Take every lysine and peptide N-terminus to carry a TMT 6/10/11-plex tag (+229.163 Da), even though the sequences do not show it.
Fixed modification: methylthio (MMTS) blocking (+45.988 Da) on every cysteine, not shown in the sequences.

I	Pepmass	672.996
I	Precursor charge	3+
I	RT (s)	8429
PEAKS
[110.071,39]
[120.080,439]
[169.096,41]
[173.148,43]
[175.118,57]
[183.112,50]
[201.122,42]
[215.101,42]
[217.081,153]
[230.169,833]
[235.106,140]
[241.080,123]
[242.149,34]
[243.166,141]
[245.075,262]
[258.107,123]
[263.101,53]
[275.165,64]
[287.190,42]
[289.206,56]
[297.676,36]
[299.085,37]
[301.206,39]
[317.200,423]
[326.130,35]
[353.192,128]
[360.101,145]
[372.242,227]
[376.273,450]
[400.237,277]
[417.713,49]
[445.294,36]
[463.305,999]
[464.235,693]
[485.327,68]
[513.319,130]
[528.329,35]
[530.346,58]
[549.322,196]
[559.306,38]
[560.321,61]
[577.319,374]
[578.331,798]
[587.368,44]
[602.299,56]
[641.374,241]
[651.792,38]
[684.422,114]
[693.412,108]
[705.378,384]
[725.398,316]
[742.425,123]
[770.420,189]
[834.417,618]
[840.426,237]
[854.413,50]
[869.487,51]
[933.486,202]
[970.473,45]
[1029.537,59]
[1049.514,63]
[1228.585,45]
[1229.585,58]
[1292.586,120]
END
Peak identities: 376.27 -> y1 | 463.31 -> y2 | 578.33 -> y3 | 725.40 -> y4 | 840.43 -> y5 | 317.20 -> b1 | 464.24 -> b2 | 577.32 -> b3 | 705.38 -> b4 | 834.42 -> b5 | 933.49 -> b6 | 1292.59 -> b9 | 445.29 -> y2-H2O | 560.32 -> y3-H2O | 400.24 -> b2-CH4SO | 513.32 -> b3-CH4SO | 559.31 -> b3-H2O | 641.37 -> b4-CH4SO | 770.42 -> b5-CH4SO | 869.49 -> b6-CH4SO | 1228.59 -> b9-CH4SO | 289.21 -> a1 | 549.32 -> a3 | 215.10 -> int. VD | 217.08 -> int. DE-CO | 235.11 -> int. DF-CO | 242.15 -> int. IQ | 245.08 -> int. DE | 258.11 -> int. QE | 263.10 -> int. DF | 360.10 -> int. DED | 120.08 -> F immonium | 230.17 -> tag ion | 1229.59 -> b9-CH4SO isotope
Candidates:
1. SM[Oxidation]IQEVDEDFDSK 99%
Mods: oxidation on M2
Share of listed intensity explained: 82%
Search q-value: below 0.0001
Order not shown by the fragments: D7-E8

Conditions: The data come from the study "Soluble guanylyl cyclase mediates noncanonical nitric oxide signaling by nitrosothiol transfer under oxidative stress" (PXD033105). Species listed for the study: Mus musculus and Rattus norvegicus. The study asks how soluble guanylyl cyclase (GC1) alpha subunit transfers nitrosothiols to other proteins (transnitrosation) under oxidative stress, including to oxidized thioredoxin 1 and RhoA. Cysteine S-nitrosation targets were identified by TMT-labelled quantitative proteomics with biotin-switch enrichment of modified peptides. The digest was prepared with trypsin. Measurements were performed with Q Exactive HF as the instrument.